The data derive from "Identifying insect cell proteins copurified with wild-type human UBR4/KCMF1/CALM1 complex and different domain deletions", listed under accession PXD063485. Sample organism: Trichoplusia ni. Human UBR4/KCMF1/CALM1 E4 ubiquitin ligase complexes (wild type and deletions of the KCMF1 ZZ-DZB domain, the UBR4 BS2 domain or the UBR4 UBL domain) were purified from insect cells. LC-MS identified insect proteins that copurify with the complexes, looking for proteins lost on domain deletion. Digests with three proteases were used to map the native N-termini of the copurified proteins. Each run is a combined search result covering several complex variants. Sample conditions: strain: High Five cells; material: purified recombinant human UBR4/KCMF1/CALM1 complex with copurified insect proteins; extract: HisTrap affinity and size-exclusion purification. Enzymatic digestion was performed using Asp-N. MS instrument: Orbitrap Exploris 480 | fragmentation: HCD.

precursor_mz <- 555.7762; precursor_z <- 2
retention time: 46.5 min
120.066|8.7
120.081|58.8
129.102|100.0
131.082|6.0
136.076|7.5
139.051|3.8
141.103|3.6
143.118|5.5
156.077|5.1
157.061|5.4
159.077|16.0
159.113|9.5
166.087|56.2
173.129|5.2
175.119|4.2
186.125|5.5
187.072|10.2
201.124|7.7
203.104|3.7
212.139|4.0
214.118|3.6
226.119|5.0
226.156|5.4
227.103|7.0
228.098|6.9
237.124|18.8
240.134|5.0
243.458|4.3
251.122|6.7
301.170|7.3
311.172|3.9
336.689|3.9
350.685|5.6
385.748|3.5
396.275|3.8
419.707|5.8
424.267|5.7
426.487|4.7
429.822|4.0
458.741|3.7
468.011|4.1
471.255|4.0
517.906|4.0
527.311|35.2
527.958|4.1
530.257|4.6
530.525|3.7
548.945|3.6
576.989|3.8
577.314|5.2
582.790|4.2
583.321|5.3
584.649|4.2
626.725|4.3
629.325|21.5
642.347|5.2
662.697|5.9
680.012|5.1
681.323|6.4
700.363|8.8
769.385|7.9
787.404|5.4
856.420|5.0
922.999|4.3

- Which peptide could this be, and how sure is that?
  #1 DATKNVASSAF | almost certain, 99%

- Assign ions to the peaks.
  immonium F 120.081 | y1 166.087 | b6 629.325 | y2 237.124 | a2 159.077 | b2 187.072 | b7 700.363 | b8-H2O 769.385 | b7^2 350.685 | b9-H2O 856.420 | b5 530.257

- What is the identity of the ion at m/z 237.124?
  Ion: y2. m/z: 237.124. Corresponds to the last 2 residues (AF), charge 1+.

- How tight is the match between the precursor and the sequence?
  The calculated m/z equals 555.7749; accordingly, the error equals +2.3 ppm.

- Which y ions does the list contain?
  y1 and y2.